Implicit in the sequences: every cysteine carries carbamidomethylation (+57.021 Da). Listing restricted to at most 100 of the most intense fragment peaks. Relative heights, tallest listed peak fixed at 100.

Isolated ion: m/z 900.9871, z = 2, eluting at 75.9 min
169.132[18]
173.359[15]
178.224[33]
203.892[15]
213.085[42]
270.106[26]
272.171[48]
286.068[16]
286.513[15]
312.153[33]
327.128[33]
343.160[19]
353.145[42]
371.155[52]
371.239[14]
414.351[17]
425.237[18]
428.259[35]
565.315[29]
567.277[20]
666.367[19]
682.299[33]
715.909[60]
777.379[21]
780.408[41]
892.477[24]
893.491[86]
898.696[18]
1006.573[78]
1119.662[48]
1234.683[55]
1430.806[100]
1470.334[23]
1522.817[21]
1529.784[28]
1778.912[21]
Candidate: PDGTPVDIILNTHGVPR [0.99]
Formula: C79H129N23O25
Calculated monoisotopic mass: 1799.9530 Da
Matched intensity: 80%
Protein's organism: Mycolicibacterium smegmatis
Precursor neutral mass: 1799.960 Da
Peptide ends: one end was not made by the enzyme
Residues whose order the peaks leave open: P1-D2, P5-V6, P16-R17
Interpreted peaks: {"y2": 272.17, "y3": 371.24, "y4": 428.26, "y5": 565.32, "y6": 666.37, "y7": 780.41, "y8": 893.49, "y9": 1006.57, "y10": 1119.66, "y11": 1234.68, "y13": 1430.81, "y13^2": 715.91, "b2": 213.09, "b3": 270.11, "b4": 371.16, "b6": 567.28, "b7": 682.30, "b15": 1529.78, "b4-18": 353.15, "b8-18": 777.38, "a4": 343.16, "prec-17^2": 892.48, "internal-PVD": 312.15, "internal-PVDI": 425.24}

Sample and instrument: The analysed material came from Mycolicibacterium smegmatis. Sample details: material: cells; genotype: CarD-FLAG; treatment: anhydrotetracycline induction; dose: 1 ng/mL anhydrotetracycline; time: stationary phase (24 h); medium: Middlebrook 7H9 with 0.2% glycerol and 0.05% Tween 80; extract: anti-FLAG immunoprecipitation eluate. Digestion: trypsin. Precursors were fragmented using HCD; instrument: Orbitrap Fusion Lumos.